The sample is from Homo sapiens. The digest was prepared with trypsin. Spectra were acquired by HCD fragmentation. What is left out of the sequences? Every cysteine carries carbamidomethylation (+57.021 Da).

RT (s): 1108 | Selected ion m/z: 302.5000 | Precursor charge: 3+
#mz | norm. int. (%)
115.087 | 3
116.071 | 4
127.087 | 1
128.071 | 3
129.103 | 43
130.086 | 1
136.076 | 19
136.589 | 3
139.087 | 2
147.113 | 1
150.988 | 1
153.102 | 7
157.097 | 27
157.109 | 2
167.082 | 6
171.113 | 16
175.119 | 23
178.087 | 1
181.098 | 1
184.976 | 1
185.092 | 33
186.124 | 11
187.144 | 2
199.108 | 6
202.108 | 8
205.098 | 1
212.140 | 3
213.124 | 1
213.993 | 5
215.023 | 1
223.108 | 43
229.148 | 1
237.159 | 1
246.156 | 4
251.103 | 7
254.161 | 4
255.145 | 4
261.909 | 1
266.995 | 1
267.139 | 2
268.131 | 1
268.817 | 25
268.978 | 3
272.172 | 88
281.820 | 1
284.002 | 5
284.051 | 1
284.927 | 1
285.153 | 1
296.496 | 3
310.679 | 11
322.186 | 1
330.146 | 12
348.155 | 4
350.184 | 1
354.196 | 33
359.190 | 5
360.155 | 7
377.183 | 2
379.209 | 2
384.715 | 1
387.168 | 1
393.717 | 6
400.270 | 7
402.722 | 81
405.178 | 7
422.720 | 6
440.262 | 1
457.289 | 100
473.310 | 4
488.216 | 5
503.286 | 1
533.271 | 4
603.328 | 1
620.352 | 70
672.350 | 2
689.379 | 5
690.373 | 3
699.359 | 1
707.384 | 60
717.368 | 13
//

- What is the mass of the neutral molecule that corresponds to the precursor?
  904.478 Da. Working: subtract the proton mass 1.00728 from the m/z, then multiply by 3.

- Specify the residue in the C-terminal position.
  Arginine [R].

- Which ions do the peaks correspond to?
  175.119 is y1, 272.172 is y2, 136.589 is y2^2, 400.270 is y3, 457.289 is y4, 229.148 is y4^2, 620.352 is y5, 310.679 is y5^2, 707.384 is y6, 354.196 is y6^2, 402.722 is y7^2, 268.817 is y7^3, 199.108 is b2, 157.109 is y1-18, 254.161 is y2-18, 255.145 is y2-17, 440.262 is y4-17, 603.328 is y5-17, 689.379 is y6-18, 393.717 is y7-18^2, 181.098 is b2-18, 268.131 is b3-18, 488.216 is b5-18, 171.113 is a2, 296.496 is prec-18^3, 157.097 is int PS-28, 167.082 is int PS-18, 185.092 is int PS, 186.124 is int GK, 223.108 is int SY-28, 251.103 is int SY, 330.146 is int PSY-18, 348.155 is int PSY, 405.178 is int PSYG, 533.271 is int PSYGK, 136.076 is immonium Y

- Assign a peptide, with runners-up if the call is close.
    TPSYGKPR | almost certain, 99%